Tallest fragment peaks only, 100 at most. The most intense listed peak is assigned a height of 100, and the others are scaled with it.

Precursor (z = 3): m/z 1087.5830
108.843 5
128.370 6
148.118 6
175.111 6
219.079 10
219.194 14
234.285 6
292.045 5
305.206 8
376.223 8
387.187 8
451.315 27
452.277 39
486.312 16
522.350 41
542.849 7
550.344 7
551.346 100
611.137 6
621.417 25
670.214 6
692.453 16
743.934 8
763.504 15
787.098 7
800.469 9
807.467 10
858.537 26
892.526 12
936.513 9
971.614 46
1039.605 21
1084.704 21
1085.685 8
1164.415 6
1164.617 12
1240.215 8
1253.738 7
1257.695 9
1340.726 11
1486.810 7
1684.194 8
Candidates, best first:
1) [iTRAQ8plex]-FVPPLIISADEIDAAM[Oxidation]AM[Oxidation]FEAAVAK[iTRAQ8plex], 0.99
Chemical formula: C134[13C]14H238N32[15N]2O43S2; Calculated mass: 3259.7334 Da; Precursor mass error: -1.9 ppm; Cleavages seen: 14 of 24; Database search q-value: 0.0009; Order not fixed by the main ion series: P3-L5, S8-E11, I12-M16, A17-M18
Fragment ions: {"219.079": "AM[Oxidation] internal", "387.187": "ISAD internal", "451.315": "y1", "452.277": "b1", "522.350": "y2", "551.346": "b2", "621.417": "y3", "692.453": "y4", "763.504": "y5", "858.537": "b5", "892.526": "y6", "971.614": "b6", "1039.605": "y7", "1084.704": "b7", "1257.695": "y9", "1486.810": "b11"}

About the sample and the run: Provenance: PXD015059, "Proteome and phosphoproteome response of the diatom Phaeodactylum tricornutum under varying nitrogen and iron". Species: Phaeodactylum tricornutum. Conditions of this sample: material: cells. The protease used was trypsin. Instrument: LTQ Orbitrap Velos.